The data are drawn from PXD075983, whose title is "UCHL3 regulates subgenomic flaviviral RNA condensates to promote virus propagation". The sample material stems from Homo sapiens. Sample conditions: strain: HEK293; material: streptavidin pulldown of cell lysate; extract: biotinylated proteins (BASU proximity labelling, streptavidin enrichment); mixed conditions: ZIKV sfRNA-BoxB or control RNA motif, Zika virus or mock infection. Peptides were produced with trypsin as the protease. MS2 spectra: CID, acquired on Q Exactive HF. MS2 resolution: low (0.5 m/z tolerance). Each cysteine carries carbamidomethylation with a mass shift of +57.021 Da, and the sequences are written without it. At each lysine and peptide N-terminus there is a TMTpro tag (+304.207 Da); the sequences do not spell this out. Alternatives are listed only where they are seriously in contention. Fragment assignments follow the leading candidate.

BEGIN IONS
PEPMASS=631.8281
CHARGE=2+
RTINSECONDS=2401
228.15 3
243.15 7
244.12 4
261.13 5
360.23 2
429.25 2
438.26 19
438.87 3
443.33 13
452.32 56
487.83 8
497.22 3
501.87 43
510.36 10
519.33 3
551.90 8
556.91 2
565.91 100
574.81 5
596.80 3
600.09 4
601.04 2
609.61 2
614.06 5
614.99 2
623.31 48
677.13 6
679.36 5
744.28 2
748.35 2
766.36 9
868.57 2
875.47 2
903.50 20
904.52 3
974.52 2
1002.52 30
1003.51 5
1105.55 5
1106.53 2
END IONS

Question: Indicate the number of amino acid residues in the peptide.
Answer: 8 residues in total.

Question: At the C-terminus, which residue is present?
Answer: That is asparagine (N).

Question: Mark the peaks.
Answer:
mz,ion
261.13,y2 +QN
360.23,y3 +V
497.22,y4 +H
744.28,y6 +CS
429.25,y7(2+) +I
519.33,b2 +TI
679.36,b3 +C
766.36,b4 +S
903.50,b5 +H
452.32,b5(2+)
1002.52,b6 +V
501.87,b6(2+)
565.91,b7(2+) +Q
243.15,y2-H2O
748.35,b4-H2O
443.33,b5-H2O(2+)
875.47,a5
974.52,a6
904.52,b5 iso1
1003.51,b6 iso1

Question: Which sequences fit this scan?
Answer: TICSHVQN [0.99]

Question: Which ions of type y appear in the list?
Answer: y2, y3, y4, y6 and y7.